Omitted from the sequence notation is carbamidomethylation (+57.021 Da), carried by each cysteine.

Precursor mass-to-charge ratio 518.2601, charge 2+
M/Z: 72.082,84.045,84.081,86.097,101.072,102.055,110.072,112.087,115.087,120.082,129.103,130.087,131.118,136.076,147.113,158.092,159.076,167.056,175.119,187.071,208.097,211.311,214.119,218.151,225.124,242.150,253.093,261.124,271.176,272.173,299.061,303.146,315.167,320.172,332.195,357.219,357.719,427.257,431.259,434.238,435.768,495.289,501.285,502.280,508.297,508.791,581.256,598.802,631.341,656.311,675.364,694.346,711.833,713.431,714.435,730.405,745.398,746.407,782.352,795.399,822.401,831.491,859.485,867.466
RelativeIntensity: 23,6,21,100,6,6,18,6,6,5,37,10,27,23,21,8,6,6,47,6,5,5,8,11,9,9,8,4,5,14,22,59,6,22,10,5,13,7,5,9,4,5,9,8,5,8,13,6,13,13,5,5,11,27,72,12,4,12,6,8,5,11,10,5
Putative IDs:
- VNQITMSDK | confident
Modifications: none
Monoisotopic mass: 1034.5066 Da
Mass error: -1.0 ppm
Explained intensity: 28%
Bonds covered: 4 of 8
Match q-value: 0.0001
Species: Mus musculus
Peak identities: 86.097 (L/I immonium), 129.103 (y1-H2O+), 72.082 (V immonium), 147.113 (y1+), 84.081 (K-NH3 immonium), 581.256 (y5+), 130.087 (y1-NH3+), 214.119 (b2+), 101.072 (Q immonium), 84.045 (Q-NH3 immonium), 694.346 (y6+), 822.401 (y7+)

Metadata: Organism: Mus musculus. Peptides were produced with trypsin as the protease. Measured on Q Exactive HF (HCD).